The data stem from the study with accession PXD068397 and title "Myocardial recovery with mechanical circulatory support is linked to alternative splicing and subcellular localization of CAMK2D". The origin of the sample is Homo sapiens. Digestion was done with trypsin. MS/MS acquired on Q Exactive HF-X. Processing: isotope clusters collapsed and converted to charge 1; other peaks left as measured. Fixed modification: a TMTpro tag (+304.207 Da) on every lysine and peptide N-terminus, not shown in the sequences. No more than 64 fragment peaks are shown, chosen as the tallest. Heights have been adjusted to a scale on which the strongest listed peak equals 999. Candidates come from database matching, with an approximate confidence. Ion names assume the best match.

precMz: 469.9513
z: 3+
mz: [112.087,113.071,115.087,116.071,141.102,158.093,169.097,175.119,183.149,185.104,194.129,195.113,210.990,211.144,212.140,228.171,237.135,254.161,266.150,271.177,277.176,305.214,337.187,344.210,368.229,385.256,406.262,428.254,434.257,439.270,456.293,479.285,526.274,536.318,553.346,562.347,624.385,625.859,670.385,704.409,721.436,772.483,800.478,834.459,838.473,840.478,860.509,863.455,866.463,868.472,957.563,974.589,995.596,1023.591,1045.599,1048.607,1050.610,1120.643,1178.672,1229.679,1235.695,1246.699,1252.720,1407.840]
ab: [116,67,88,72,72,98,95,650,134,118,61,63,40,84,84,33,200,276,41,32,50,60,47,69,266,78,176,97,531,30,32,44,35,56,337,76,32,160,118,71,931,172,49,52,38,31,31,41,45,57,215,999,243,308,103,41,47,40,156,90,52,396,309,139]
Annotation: 175.119 -> y1 +R, 385.256 -> y3 +PI, 456.293 -> y4 +A, 553.346 -> y5 +P, 277.176 -> y5²⁺, 624.385 -> y6 +A, 721.436 -> y7 +P, 439.270 -> y8²⁺ +R, 974.589 -> y9 +P, 434.257 -> b1 +E, 344.210 -> b3²⁺ +PR, 428.254 -> b5²⁺ +PA, 1023.591 -> b7 +PA, 1120.643 -> b8 +P, 158.093 -> y1-NH3, 271.177 -> y2-NH3, 368.229 -> y3-NH3, 536.318 -> y5-NH3, 704.409 -> y7-NH3, 860.509 -> y8-NH3, 957.563 -> y9-NH3, 479.285 -> y9-NH3²⁺, 670.385 -> b3-NH3, 838.473 -> b5-NH3, 406.262 -> a1, 995.596 -> a7, 1407.840 -> p, 141.102 -> internal PA-CO, 169.097 -> internal PA, 183.149 -> internal PI-CO, 211.144 -> internal PI, 254.161 -> internal PR, 266.150 -> internal PAP, 337.187 -> internal PAPA, 112.087 -> imm. R-NH3, 305.214 -> tag ion
Assignment: EPRPAPAPIR (0.99)
Modifications: only the fixed ones | Theoretical neutral mass: 1406.8319 Da | Bond coverage: 9 of 9 | Neutral mass: 1406.832 Da | Residues the ladder does not order: none